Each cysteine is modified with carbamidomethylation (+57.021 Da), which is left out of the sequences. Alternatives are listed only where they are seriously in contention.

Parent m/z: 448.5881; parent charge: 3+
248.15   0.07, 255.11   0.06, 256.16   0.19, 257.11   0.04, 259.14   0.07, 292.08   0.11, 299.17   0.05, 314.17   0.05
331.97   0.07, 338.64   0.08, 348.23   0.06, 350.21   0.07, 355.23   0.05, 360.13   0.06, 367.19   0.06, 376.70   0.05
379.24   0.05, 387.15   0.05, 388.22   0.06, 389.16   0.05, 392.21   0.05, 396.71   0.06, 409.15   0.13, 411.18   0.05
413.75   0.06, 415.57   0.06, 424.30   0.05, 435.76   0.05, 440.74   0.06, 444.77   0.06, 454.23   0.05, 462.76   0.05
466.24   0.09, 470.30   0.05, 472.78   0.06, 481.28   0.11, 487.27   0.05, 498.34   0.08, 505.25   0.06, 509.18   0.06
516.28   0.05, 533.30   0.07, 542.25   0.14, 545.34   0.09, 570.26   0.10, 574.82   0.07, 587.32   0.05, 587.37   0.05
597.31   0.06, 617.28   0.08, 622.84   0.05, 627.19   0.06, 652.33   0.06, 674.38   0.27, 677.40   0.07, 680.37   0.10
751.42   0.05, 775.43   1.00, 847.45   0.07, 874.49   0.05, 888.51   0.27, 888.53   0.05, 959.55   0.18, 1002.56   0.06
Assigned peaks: 545.34 y4, 674.38 y5 +E, 775.43 y6 +T, 388.22 y6++, 888.51 y7 +I, 444.77 y7++, 959.55 y8 +A, 256.16 internal-ALA, 314.17 internal-EAL
Suggested sequence: AEALAITEEIKR - probable
PTMs: none
Formula: C58H102N16O20
Calculated mass: 1342.7456 Da
Intensity explained: 38%
Bond coverage: 5 of 11
Protein: DNA mismatch repair protein MutL (mutL, B8H173)
Species: Caulobacter vibrioides
Measured neutral mass: 1342.742 Da
Order not shown by the fragments: A1-L4, E9-R12

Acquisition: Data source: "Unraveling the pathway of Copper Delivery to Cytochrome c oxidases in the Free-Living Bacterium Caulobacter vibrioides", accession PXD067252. This sample is of Caulobacter vibrioides NA1000 origin. Sample details: strain: NA1000; material: whole cells. Protease used: trypsin. For these measurements the instrument was timsTOF Pro.